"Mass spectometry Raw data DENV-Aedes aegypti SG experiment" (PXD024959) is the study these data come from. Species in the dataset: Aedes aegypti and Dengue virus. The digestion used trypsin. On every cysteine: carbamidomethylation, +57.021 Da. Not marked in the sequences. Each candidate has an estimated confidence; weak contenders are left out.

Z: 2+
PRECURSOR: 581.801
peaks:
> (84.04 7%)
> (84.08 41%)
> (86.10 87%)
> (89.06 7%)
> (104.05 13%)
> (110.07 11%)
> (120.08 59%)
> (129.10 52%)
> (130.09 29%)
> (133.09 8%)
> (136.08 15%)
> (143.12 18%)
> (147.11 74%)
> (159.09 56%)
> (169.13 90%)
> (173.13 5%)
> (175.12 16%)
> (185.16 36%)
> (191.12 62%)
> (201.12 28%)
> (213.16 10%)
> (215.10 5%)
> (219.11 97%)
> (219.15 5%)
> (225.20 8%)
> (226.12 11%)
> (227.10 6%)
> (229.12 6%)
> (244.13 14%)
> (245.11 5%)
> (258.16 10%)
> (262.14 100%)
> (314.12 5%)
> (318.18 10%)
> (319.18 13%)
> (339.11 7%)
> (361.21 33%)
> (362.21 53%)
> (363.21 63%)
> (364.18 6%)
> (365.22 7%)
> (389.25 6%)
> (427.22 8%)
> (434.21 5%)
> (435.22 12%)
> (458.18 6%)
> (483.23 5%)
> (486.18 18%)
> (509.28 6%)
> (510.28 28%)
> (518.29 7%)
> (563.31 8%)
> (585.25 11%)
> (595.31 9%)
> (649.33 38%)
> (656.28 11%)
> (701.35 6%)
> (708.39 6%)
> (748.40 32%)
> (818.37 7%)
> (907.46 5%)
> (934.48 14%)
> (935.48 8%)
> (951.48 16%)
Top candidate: DLWVMEITR, very high
Explained intensity: 21%
Backbone bonds with an ion: 6 of 8
Organism: Aedes aegypti
Neutral mass: 1161.587 Da
Stretches of unproven order: D1-L2, I7-T8
What each peak is:
y1 175.12
y3 389.25
y4 518.29
y5 649.33
y6 748.40
y7 934.48
b2 229.12
a2 201.12
E-H2O immonium 84.04
L/I immonium 86.10
M immonium 104.05
W immonium 159.09